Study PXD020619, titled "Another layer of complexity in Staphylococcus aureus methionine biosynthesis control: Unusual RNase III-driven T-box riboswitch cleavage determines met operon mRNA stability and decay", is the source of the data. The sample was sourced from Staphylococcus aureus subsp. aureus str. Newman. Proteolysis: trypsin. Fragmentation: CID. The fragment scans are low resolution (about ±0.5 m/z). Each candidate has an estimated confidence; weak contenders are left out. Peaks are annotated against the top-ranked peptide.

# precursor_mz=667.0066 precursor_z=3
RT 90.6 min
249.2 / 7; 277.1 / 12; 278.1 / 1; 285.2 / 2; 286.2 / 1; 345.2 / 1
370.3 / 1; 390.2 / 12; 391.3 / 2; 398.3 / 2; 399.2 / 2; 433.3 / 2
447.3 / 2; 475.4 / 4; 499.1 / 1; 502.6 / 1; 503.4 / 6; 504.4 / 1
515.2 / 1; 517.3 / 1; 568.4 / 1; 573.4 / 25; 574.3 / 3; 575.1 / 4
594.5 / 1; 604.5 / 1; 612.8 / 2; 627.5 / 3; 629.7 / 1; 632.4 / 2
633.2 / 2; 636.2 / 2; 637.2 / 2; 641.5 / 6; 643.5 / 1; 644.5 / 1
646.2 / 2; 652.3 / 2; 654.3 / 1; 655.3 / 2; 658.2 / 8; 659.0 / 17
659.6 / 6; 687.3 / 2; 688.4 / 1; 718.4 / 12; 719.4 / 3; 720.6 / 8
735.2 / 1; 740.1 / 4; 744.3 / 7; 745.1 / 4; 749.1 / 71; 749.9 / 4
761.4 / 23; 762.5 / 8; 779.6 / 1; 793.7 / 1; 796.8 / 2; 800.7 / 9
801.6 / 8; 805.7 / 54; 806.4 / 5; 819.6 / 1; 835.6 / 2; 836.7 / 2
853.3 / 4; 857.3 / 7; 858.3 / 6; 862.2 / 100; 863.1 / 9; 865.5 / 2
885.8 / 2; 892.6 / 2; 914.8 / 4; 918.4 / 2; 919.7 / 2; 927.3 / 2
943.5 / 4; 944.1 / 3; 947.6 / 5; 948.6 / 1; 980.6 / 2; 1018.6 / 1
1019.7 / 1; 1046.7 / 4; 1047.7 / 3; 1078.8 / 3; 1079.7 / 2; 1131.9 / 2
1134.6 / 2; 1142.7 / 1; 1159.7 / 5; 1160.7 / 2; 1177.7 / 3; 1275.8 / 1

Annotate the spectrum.
y7 at 718.4, y8 +F at 865.5, y13^2+ at 720.6, y14^2+ +G at 749.1, y15^2+ +I at 805.7, y16^2+ +L at 862.2, y17^2+ +Y at 943.5, b2 +LY at 277.1, b3 +L at 390.2, b4 +I at 503.4, b10 at 1134.6, b11^2+ +F at 641.5, a2 at 249.2, b3 13C at 391.3, b4 13C at 504.4, y7 13C at 719.4

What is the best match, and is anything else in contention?
LYLIGDTKDDFGGSQLEK
Certainty: very strong, 99%

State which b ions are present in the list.
b2, b3, b4, b10 and b11.

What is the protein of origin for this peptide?
Phosphoribosylformylglycinamidine synthase subunit PurL (purL, A6QFS7), residues 574 to 591.

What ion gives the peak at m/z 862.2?
m/z 862.2 is labelled y16^2+, which refers to the last 16 residues (LIGDTKDDFGGSQLEK), charge 2+.